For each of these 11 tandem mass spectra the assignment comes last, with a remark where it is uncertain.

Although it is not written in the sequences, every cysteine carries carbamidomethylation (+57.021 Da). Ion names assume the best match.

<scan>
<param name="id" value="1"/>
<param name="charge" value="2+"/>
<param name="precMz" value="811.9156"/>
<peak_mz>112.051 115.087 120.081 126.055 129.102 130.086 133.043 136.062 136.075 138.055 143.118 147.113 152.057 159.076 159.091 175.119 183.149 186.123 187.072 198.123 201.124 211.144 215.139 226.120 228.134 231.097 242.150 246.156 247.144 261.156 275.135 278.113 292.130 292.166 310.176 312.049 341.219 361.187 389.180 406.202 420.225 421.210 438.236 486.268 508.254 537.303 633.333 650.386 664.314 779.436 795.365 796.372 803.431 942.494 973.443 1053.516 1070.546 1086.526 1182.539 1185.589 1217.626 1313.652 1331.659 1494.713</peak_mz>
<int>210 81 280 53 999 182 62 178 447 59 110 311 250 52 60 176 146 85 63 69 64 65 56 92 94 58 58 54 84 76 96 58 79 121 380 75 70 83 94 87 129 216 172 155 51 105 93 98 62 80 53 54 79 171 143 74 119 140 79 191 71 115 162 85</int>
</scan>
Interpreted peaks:
147.113 → y1
310.176 → y2
438.236 → y3
537.303 → y4
650.386 → y5
779.436 → y6
942.494 → y7
1070.546 → y8
1217.626 → y9
1331.659 → y10
1494.713 → y11
292.166 → b2
973.443 → b7
1086.526 → b8
1185.589 → b9
1313.652 → b10
129.102 → y1-H2O
130.086 → y1-NH3
420.225 → y3-H2O
421.210 → y3-NH3
1053.516 → y8-NH3
389.180 → b3-NH3
664.314 → b5-NH3
228.134 → int. VQ
278.113 → int. YN
292.130 → int. QY
341.219 → int. LVQ
120.081 → immonium F
136.075 → immonium Y
Call: KYNFQYELVQYK
Probability: 0.99
Alternative assignments: n/a
Mods: none; Calculated mass: 1621.8140 Da; Bond coverage: 11 of 11; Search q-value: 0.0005; Protein match: UDP-glucose:glycoprotein glucosyltransferase 1 (Uggt1, Q6P5E4)

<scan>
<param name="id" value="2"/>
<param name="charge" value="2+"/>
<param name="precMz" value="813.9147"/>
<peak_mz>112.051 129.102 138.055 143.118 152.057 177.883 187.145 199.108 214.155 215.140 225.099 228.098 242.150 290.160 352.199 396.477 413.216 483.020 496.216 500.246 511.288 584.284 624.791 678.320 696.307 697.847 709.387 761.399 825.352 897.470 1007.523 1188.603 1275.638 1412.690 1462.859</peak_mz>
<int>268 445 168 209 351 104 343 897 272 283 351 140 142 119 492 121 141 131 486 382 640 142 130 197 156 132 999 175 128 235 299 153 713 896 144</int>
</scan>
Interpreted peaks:
413.216 → y3
500.246 → y4
897.470 → y8
1188.603 → y10
1275.638 → y11
1412.690 → y12
215.140 → b2
352.199 → b3
129.102 → y1-H2O
1007.523 → y9-H2O
697.847 → y12-H2O^2
584.284 → b5-H2O
187.145 → a2
Call: TIHSYQGQVISHEK
Probability: 0.90
Alternative assignments: n/a
Mods: none; Calculated mass: 1625.8162 Da; Bond coverage: 6 of 13; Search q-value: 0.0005; Protein match: Melanoma inhibitory activity protein 2 (Mia2, Q91ZV0)

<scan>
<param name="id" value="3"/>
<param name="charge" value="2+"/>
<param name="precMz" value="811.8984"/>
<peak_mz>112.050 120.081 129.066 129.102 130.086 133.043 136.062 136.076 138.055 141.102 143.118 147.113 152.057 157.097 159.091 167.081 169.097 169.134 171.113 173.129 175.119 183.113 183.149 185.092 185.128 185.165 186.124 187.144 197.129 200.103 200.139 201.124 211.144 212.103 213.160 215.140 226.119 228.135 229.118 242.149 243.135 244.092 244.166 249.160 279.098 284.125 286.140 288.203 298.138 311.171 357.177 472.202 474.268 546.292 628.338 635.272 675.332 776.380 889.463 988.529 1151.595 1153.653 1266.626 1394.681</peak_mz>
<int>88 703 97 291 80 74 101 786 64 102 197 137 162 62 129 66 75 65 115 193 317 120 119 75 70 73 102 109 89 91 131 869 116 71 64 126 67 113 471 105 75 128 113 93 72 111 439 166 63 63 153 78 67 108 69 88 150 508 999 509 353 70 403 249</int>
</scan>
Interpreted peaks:
175.119 → y1
288.203 → y2
546.292 → y4
675.332 → y5
776.380 → y6
889.463 → y7
988.529 → y8
1151.595 → y9
1266.626 → y10
1394.681 → y12
229.118 → b2
286.140 → b3
357.177 → b4
472.202 → b5
635.272 → b6
201.124 → a2
129.066 → int. GA
143.118 → int. LG-CO
171.113 → int. LG
185.165 → int. VL-CO
187.144 → int. LT-CO
197.129 → int. LT-H2O
213.160 → int. VL
215.140 → int. LT
242.149 → int. LGA
243.135 → int. EL
244.092 → int. GAD
279.098 → int. DY
136.076 → immonium Y
Call: DLGADYVLTEEELR
Probability: 0.99
Alternative assignments: n/a
Mods: none; Calculated mass: 1621.7835 Da; Bond coverage: 11 of 13; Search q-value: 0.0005; Protein match: Enoyl-[acyl-carrier-protein] reductase, mitochondrial (Mecr, Q9DCS3)

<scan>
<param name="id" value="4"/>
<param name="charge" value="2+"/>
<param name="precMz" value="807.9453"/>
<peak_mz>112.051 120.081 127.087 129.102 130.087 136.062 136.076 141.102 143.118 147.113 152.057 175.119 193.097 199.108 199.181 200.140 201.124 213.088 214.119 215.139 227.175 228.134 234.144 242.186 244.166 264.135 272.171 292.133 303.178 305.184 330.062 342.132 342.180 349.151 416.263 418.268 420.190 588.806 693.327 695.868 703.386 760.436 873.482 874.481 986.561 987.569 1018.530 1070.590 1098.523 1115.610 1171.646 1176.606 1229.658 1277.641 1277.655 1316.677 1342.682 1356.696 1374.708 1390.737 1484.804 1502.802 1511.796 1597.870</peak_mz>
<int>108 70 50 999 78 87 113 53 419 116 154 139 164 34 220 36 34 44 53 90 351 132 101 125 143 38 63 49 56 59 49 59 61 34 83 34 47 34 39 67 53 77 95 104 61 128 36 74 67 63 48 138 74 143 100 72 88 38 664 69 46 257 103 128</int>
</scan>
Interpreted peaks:
175.119 → y1
303.178 → y2
416.263 → y3
873.482 → y7
986.561 → y8
1115.610 → y9
1229.658 → y10
1316.677 → y11
242.186 → b2
874.481 → y7 iso1
Call: LKGSNELNETLLQR
Probability: 0.90
Alternative assignments: n/a
Mods: none; Calculated mass: 1613.8737 Da; Bond coverage: 9 of 13; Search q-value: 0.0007; Protein match: Aromatic-L-amino-acid decarboxylase (Ddc, O88533)

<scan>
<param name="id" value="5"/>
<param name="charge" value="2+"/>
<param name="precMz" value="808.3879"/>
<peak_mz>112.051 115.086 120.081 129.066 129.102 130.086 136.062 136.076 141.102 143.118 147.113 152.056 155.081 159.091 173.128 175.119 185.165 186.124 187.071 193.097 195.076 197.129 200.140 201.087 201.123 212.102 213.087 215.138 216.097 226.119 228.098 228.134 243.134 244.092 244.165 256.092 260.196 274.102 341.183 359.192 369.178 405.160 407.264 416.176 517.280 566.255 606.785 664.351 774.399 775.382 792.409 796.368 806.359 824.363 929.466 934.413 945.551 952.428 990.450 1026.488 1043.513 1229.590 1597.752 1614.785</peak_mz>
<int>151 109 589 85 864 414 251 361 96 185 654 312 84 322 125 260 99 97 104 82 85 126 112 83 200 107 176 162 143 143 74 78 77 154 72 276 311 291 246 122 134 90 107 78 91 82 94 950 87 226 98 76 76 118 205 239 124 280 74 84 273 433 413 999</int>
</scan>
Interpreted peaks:
147.113 → y1
260.196 → y2
407.264 → y3
664.351 → y5
792.409 → y6
929.466 → y7
1043.513 → y8
1229.590 → y9
187.071 → b2
274.102 → b3
824.363 → b7
952.428 → b8
129.102 → y1-H2O
130.086 → y1-NH3
775.382 → y6-NH3
1026.488 → y8-NH3
606.785 → y9-NH3^2
256.092 → b3-H2O
369.178 → b4-H2O
806.359 → b7-H2O
934.413 → b8-H2O
796.368 → a7
173.128 → int. SI-CO
201.123 → int. SI
226.119 → int. QP
405.160 → int. PCF
120.081 → immonium F
159.091 → immonium W
Call: EGSIWNHQPCFLK
Probability: 0.99
Alternative assignments: n/a
Mods: only the fixed ones; Calculated mass: 1614.7613 Da; Bond coverage: 10 of 12; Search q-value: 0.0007; Protein match: Vesicular integral-membrane protein VIP36 (Lman2, Q9DBH5)

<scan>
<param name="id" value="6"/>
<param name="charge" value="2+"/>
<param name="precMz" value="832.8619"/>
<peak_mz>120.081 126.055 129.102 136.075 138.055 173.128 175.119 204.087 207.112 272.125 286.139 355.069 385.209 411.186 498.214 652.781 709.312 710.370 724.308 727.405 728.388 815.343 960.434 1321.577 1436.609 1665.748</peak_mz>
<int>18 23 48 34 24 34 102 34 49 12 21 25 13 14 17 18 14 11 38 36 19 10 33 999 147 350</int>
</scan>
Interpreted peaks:
175.119 → y1
498.214 → y3
724.308 → y5
1321.577 → y10
1436.609 → y11
960.434 → y7-NH3
652.781 → y10-NH3^2
136.075 → immonium Y
Call: LDDPSCPRPECYR
Probability: 0.90
Alternative assignments: n/a
Mods: only the fixed ones; Calculated mass: 1663.7083 Da; Bond coverage: 5 of 12; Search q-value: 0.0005; Protein match: Eukaryotic translation initiation factor 2 subunit 3, X-linked (Eif2s3x, Q9Z0N1)

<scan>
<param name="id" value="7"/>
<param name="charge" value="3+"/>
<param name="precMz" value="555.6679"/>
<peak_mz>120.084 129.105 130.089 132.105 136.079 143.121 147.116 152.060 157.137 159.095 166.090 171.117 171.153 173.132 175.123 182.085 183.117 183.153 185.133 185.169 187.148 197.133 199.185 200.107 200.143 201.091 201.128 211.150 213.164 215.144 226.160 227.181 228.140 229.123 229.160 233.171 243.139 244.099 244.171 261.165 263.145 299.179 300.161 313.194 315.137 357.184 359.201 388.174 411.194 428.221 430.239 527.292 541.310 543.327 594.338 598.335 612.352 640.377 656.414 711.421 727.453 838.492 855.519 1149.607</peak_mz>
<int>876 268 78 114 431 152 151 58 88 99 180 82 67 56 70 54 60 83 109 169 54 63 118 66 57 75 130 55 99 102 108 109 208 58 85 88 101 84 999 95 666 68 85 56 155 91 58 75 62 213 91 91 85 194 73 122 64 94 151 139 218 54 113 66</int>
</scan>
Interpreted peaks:
200.143 → b2
243.139 → b5^2
598.335 → b12^2
711.421 → b14^2
Call: KAIGDTLEAAPKIIPK
Probability: 0.90
Alternative assignments: n/a
Mods: none; Calculated mass: 1663.9873 Da; Bond coverage: 4 of 15; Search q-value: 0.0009; Protein match: Ubiquitin carboxyl-terminal hydrolase 1 (Usp1, Q8BJQ2)

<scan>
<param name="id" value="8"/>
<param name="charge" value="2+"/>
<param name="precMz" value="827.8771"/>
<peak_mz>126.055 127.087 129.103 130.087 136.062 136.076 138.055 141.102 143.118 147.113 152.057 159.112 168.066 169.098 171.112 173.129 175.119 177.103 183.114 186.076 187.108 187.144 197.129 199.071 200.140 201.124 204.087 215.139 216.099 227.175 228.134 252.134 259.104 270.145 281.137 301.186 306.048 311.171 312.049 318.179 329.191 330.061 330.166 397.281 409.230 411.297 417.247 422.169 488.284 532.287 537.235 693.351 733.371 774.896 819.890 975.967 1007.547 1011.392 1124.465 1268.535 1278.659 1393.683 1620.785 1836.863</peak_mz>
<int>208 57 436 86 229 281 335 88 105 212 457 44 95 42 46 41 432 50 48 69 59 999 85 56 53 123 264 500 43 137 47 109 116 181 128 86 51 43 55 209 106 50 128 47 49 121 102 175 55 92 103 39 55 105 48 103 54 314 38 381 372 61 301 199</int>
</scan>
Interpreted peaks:
147.113 → y1
537.235 → y4
1011.392 → y8
1124.465 → y9
1268.535 → y11
201.124 → b2
129.103 → y1-H2O
130.087 → y1-NH3
183.114 → b2-H2O
270.145 → b3-H2O
173.129 → a2
Call: LSSVGSISEEETCEK
Probability: 0.90
Alternative assignments: n/a
Mods: only the fixed ones; Calculated mass: 1653.7403 Da; Bond coverage: 6 of 14; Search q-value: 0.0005; Protein match: Protein Wnt-4 (Wnt4, P22724)

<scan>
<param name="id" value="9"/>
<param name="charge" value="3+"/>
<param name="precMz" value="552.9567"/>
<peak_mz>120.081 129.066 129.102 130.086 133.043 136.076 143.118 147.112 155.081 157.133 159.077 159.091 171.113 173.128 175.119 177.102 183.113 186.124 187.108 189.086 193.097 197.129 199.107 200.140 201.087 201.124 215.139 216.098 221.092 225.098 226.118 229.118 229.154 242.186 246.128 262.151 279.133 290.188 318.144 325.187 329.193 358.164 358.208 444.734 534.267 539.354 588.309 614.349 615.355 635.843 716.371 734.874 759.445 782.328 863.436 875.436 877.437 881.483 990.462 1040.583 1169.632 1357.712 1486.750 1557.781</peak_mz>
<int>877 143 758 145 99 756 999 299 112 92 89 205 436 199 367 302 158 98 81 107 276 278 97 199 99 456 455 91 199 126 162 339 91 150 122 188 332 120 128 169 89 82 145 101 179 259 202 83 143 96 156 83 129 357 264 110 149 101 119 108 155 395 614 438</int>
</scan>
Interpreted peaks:
175.119 → y1
1040.583 → y9
1169.632 → y10
635.843 → y11^2
1357.712 → y12
1486.750 → y13
1557.781 → y14
171.113 → b2
734.874 → y13-H2O^2
143.118 → a2
358.164 → int. EEV
Call: VAESTEEVSSLRPPR
Probability: 0.99
Alternative assignments: n/a
Mods: none; Calculated mass: 1655.8479 Da; Bond coverage: 7 of 14; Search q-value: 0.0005; Protein match: Intermembrane lipid transfer protein VPS13C (Vps13c, Q8BX70)

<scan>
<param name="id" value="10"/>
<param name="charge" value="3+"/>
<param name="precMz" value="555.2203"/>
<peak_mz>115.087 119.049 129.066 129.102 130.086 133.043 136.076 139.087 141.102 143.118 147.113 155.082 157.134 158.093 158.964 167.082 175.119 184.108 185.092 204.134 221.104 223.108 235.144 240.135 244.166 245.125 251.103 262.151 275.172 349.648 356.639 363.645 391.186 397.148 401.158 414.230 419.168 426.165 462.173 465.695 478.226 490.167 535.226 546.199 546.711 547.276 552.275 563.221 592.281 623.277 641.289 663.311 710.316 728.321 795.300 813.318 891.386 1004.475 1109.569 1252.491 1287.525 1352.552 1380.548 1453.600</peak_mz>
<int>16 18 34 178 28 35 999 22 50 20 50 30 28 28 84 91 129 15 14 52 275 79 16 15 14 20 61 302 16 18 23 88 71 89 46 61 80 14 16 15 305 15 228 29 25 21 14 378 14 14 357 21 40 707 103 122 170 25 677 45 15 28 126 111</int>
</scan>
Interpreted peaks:
147.113 → y1
465.695 → y7^2
129.102 → y1-H2O
130.086 → y1-NH3
136.076 → immonium Y
Call: NDDFQNEFDDYNK
Probability: 0.60
Alternative assignments: n/a

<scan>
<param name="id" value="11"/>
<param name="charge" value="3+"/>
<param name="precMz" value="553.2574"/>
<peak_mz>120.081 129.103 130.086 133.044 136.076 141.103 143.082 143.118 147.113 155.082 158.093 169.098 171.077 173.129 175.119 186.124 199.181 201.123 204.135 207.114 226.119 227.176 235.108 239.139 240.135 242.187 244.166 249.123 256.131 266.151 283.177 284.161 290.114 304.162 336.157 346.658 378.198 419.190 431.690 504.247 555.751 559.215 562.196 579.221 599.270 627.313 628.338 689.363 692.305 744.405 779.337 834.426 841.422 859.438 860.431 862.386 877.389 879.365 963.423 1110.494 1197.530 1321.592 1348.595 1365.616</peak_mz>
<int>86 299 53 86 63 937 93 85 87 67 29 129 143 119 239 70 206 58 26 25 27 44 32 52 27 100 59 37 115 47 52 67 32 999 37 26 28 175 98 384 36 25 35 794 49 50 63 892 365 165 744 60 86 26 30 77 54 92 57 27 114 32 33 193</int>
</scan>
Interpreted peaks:
147.113 → y1
204.135 → y2
692.305 → b7
129.103 → y1-H2O
130.086 → y1-NH3
186.124 → y2-H2O
171.077 → b2-H2O
284.161 → b3-H2O
862.386 → b9-H2O
136.076 → immonium Y
Call: TSLSDSTTSAYPGDAGK
Probability: 0.60
Alternative assignments: n/a

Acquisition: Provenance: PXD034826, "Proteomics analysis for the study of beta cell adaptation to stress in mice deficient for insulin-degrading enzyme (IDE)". Sample origin: Mus musculus. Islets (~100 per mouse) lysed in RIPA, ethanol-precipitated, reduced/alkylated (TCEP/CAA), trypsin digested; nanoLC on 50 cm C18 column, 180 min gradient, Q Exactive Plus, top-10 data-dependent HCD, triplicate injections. Proteins were subjected to digestion with trypsin. Multiply charged fragments may be listed at their singly charged m/z, since the data were charge-deconvoluted.